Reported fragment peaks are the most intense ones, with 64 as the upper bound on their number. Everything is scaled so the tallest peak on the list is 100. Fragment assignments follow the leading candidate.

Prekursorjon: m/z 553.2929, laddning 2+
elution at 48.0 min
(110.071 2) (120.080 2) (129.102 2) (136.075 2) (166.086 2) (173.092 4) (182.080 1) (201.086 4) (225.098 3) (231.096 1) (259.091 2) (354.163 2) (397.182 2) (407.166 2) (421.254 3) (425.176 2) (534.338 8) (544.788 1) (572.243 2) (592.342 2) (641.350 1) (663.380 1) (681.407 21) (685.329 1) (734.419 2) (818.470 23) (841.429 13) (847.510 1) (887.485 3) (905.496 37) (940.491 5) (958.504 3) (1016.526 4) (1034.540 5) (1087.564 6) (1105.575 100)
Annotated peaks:
166.086 y1 +F
421.254 y3 +RV
534.338 y4 +L
681.407 y5 +F
818.470 y6 +H
905.496 y7 +S
1034.540 y8 +E
201.086 b2 +AE
425.176 b4 +SH
572.243 b5 +F
685.329 b6 +L
841.429 b7 +R
940.491 b8 +V
887.485 y7-H2O
1016.526 y8-H2O
407.166 b4-H2O
173.092 a2
397.182 a4
1105.575 prec
225.098 SH internal
110.071 imm. H
120.080 imm. F
Possible identities:
  AESHFLRVF 99%
Theoretical neutral mass: 1104.5716 Da
Error: -0.3 ppm
Matched intensity: 90%
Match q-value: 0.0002
Source protein: Small ribosomal subunit protein bS1m (MRPS28, Q9Y2Q9)
Position in protein: 12-20
Protein's organism: Homo sapiens
Measured neutral mass: 1104.571 Da
Order taken from the database: none

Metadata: organism=Homo sapiens. The study asks whether proteasome-catalyzed peptide cis-splicing generates HLA class I-bound HIV-1 epitopes on infected cells. HLA-I peptides were immunoprecipitated from HIV-1-infected and uninfected human cell lines (C8166 T cells and CD4.221 single HLA allele transfectants) and sequenced de novo by LC-MS/MS to find spliced viral peptides. Sample conditions: strain: C8166; material: T cell line cells; treatment: HIV-1 IIIB infection; extract: HLA class I-bound peptides (W6/32 immunoprecipitation). A protease was not used on the sample before the peptides were measured. The instrument in this experiment was Orbitrap Fusion Lumos.